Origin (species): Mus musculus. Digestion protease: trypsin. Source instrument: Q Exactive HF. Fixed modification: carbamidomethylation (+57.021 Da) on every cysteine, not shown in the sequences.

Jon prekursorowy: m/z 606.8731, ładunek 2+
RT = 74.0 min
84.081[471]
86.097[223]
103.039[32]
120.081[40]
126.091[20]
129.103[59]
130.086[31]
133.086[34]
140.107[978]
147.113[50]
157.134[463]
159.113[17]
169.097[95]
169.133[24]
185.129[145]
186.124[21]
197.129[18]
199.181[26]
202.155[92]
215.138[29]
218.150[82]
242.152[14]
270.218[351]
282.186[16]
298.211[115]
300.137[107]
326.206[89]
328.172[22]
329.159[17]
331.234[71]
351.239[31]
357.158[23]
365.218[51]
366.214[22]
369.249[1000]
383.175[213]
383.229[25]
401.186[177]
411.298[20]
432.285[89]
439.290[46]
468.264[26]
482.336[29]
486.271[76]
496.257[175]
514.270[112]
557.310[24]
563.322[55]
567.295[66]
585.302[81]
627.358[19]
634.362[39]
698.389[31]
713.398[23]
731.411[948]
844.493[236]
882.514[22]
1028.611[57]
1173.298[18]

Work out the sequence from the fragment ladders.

Precursor: m/z 606.8731; charge: 2+; neutral mass: 1211.732 Da.

y ladder, starting at 19.018 for water plus a proton, read from the C-terminus:
y1 147.113: +128.095 = K
y2 218.150: +71.037 = A
y3 331.234: +113.084 = L/I
y4 432.285: +101.051 = T
y5 563.322: +131.037 = M
y6 634.362: +71.040 = A
y7 731.411: +97.049 = P
y8 844.493: +113.082 = L/I
y? 1028.611: +184.118 = a gap, perhaps A + L/I
Last y -> MH+ (whole peptide): 184.13 = a gap, perhaps A + L/I

Beginning at a proton (1.007), read the b ions from the N-terminus:
b2 185.129: +184.122 = a gap, perhaps A + L/I
b? 369.249: +184.120 = a gap, perhaps A + L/I
b? 482.336: +113.087 = L/I
b? 882.514: +400.178 = a gap (residues unknown)
MH+ - H2O - last b ion: 312.21 = a gap consistent with R + R

Reading, N- to C-terminus: {184.122}{184.120}LPAMTLAK (unresolved stretches are given as masses). Any L could be I.

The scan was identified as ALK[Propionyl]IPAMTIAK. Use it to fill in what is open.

184.122 Da is AL, whose residues add up to 184.121.
184.120 Da is K[Propionyl], whose residues add up to 184.121.
Whole peptide: calculated 1211.731 Da, measured 1211.732.

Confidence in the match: 90%
Identified fragments:
| m/z | ion |
|---|---|
| 147.113 | y1 |
| 218.150 | y2 |
| 331.234 | y3 |
| 432.285 | y4 |
| 563.322 | y5 |
| 634.362 | y6 |
| 731.411 | y7 |
| 366.214 | y7²⁺ |
| 844.493 | y8 |
| 1028.611 | y9 |
| 185.129 | b2 |
| 369.249 | b3 |
| 482.336 | b4 |
| 882.514 | b8 |
| 129.103 | y1-H2O |
| 130.086 | y1-NH3 |
| 713.398 | y7-H2O |
| 351.239 | b3-H2O |
| 157.134 | a2 |
| 169.097 | int. PA |
| 197.129 | int. TI-H2O |
| 215.138 | int. TI |
| 270.218 | int. LK[Propionyl]-CO |
| 298.211 | int. LK[Propionyl] |
| 300.137 | int. PAM |
| 401.186 | int. PAMT |
| 411.298 | int. LK[Propionyl]I |
| 514.270 | int. PAMTI |
| 84.081 | Imm-K-NH3 |
| 86.097 | Imm-L/I |